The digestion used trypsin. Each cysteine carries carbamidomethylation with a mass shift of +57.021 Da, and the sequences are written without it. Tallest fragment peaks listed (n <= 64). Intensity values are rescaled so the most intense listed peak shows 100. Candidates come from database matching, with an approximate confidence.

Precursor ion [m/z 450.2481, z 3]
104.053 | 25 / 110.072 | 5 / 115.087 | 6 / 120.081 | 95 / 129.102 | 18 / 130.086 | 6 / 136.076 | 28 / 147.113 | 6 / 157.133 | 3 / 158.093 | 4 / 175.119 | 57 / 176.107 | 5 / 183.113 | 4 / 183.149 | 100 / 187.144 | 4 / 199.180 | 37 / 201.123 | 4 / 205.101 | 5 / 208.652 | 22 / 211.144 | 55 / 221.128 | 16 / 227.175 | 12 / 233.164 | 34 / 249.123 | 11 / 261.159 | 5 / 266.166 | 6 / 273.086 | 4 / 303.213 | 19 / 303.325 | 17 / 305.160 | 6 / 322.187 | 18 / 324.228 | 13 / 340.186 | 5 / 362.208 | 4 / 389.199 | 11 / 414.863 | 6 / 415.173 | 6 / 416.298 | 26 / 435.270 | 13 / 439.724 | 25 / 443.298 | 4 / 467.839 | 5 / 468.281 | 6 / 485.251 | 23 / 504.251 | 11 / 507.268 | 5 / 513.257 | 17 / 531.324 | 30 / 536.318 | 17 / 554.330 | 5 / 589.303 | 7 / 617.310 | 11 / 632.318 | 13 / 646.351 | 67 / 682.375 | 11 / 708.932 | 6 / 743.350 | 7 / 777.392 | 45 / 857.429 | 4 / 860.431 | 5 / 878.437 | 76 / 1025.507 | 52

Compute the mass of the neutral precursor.
1347.722 Da [(m/z − 1.00728) × 3].

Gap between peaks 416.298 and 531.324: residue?
The observed gap, 115.026, agrees with the residue mass of aspartate (D), 115.027.

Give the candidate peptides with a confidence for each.
PLIFTMDDLKR
Certainty: 0.99

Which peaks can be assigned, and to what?
mz,ion
175.119,y1
303.213,y2
416.298,y3
208.652,y3²⁺
531.324,y4
266.166,y4²⁺
646.351,y5
777.392,y6
389.199,y6²⁺
878.437,y7
439.724,y7²⁺
1025.507,y8
513.257,y8²⁺
211.144,b2
324.228,b3
158.093,y1-NH3
860.431,y7-H2O
504.251,y8-H2O²⁺
554.330,b5-H2O
183.149,a2
199.180,internal-LI-CO
221.128,internal-FT-CO
227.175,internal-LI
233.164,internal-IF-CO
249.123,internal-FT
261.159,internal-IF
362.208,internal-IFT
104.053,immonium M
120.081,immonium F

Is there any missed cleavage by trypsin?
Missed sites: 1, after K10.

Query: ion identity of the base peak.
m/z 183.149 is labelled a2, which refers to the first 2 residues (PL), charge 1+, minus CO.

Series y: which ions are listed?
y1, y2, y3, y4, y5, y6, y7 and y8.